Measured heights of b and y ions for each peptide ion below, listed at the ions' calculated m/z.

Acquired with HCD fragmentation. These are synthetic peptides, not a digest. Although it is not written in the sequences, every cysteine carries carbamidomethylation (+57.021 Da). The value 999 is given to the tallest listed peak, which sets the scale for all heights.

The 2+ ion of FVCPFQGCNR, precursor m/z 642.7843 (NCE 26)
(247.144, 167) (b2)
(407.175, 344) (b3)
(439.701, 143) (y7²⁺)
(506.214, 108) (y4)
(519.716, 999) (y8²⁺)
(634.273, 39) (y5)
(878.394, 968) (y7)
(1038.424, 339) (y8)

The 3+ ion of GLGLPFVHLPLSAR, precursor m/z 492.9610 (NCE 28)
(171.113, 155) (b2)
(228.134, 227) (b3)
(397.238, 44) (y7²⁺)
(446.772, 70) (y8²⁺)
(520.306, 39) (y9²⁺)
(543.325, 238) (y5)
(568.832, 999) (y10²⁺)
(653.885, 455) (y12²⁺)
(656.409, 107) (y6)
(793.468, 152) (y7)
(1039.605, 35) (y9)

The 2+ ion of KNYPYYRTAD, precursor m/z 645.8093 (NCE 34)
(134.045, 9) (y1)
(205.082, 8) (y2)
(243.145, 132) (b2)
(306.130, 6) (y3)
(394.682, 2) (y6²⁺)
(406.208, 198) (b3)
(415.198, 2) (b6²⁺)
(443.209, 111) (y7²⁺)
(462.231, 51) (y4)
(493.248, 7) (b7²⁺)
(503.261, 5) (b4)
(524.740, 25) (y8²⁺)
(543.772, 8) (b8²⁺)
(579.291, 18) (b9²⁺)
(625.294, 79) (y5)
(666.325, 7) (b5)
(788.357, 125) (y6)
(829.388, 5) (b6)
(885.410, 999) (y7)
(985.489, 3) (b7)
(1048.473, 313) (y8)
(1162.516, 301) (y9)

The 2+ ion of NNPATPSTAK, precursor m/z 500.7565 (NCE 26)
(147.113, 75) (y1)
(229.093, 331) (b2)
(386.714, 559) (y8²⁺)
(443.735, 69) (y9²⁺)
(503.282, 310) (y5)
(604.330, 183) (y6)
(675.367, 64) (y7)
(772.420, 999) (y8)